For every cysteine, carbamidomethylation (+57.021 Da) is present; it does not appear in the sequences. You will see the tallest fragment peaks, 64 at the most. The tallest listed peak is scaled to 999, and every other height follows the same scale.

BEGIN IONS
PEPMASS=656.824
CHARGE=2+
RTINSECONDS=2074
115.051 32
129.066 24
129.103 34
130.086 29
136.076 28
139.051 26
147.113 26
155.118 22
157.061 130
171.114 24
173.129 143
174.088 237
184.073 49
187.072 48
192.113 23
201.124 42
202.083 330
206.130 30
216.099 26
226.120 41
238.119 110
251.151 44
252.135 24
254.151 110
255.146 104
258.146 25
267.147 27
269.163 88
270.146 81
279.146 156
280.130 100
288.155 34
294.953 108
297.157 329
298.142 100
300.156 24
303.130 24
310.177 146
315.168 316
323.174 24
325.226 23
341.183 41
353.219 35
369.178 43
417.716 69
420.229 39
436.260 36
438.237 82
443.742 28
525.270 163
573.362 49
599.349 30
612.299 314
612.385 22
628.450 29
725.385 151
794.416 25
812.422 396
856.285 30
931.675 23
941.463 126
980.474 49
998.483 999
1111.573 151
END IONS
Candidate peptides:
1. NSIGESLSSQYK (confidence 0.99)
Formula: C55H89N15O22
Intensity explained: 73%
Protein: Transmembrane protein 200A (TMEM200A, Q86VY9)
Protein positions: 349-360
Order taken from the database: N1-S2
Annotation: 147.11 is y1, 310.18 is y2, 438.24 is y3, 525.27 is y4, 612.30 is y5, 725.39 is y6, 812.42 is y7, 941.46 is y8, 998.48 is y9, 1111.57 is y10, 202.08 is b2, 315.17 is b3, 129.10 is y1-H2O, 130.09 is y1-NH3, 420.23 is y3-H2O, 794.42 is y7-H2O, 980.47 is y9-H2O, 184.07 is b2-H2O, 297.16 is b3-H2O, 298.14 is b3-NH3, 174.09 is a2, 171.11 is int. IG, 173.13 is int. SI-CO, 187.07 is int. GE, 201.12 is int. SI, 216.10 is int. SQ, 258.15 is int. SIG, 270.15 is int. SLS-H2O, 288.16 is int. SLS, 300.16 is int. IGE, 303.13 is int. SSQ, 136.08 is Y immonium

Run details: Sampled organism(s): Homo sapiens. How were the ions fragmented? By HCD.